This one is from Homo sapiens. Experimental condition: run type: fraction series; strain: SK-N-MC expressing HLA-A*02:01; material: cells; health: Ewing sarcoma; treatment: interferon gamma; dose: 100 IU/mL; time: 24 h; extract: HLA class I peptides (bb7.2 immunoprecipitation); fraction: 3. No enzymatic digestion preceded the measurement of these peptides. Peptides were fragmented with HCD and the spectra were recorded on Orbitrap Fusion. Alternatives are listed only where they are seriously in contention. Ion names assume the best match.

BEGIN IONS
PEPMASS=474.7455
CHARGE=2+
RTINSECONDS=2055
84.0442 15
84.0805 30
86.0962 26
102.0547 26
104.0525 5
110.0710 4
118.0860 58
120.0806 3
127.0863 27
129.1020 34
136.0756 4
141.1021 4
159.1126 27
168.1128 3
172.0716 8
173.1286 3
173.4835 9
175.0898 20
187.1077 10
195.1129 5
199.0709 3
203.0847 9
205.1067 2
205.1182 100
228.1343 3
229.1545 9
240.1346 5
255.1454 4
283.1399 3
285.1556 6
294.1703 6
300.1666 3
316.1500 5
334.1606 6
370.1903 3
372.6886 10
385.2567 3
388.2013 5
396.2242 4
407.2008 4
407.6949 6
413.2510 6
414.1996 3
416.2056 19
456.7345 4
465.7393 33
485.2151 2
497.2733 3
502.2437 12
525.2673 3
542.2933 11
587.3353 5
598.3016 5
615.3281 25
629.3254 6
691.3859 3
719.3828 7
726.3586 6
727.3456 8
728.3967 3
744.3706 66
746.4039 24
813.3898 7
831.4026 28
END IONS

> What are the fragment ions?
205.1182 (y2) | 744.3706 (b7) | 118.0860 (y1) | 465.7393 (p-18(2+)) | 84.0805 (imm K-17) | 831.4026 (b8) | 102.0547 (imm E) | 86.0962 (imm L/I) | 615.3281 (b6) | 746.4039 (y7) | 175.0898 (a2) | 416.2056 (b8(2+)) | 84.0442 (imm E-18) | 502.2437 (b5) | 187.1077 (y2-18) | 372.6886 (b7(2+)) | 203.0847 (b2) | 172.0716 (int(GN)) | 727.3456 (b7-17) | 813.3898 (b8-18) | 407.6949 (b8-17(2+)) | 285.1556 (int(GNL)) | 726.3586 (b7-18) | 413.2510 (int(KGNL)) | 334.1606 (y3) | 104.0525 (imm M) | 388.2013 (b4) | 598.3016 (b6-17) | 316.1500 (y3-18) | 587.3353 (a6) | 407.2008 (b8-18(2+)) | 728.3967 (y7-18) | 300.1666 (int(KGN)) | 228.1343 (int(NL)) | 370.1903 (b4-18) | 414.1996 (int(GNLE)) | 485.2151 (b5-17)

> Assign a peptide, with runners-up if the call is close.
AMKGNLESV (0.99)

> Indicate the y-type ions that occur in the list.
y1, y2, y3 and y7.

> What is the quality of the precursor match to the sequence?
With a calculated m/z of 474.7446, the error comes to +1.9 ppm.

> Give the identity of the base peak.
Peak at m/z 205.1182, assigned y2: the last 2 residues (SV), charge 1+.

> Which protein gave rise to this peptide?
Ankyrin repeat and SOCS box protein 8 (ASB8, Q9H765), residues 159 to 167.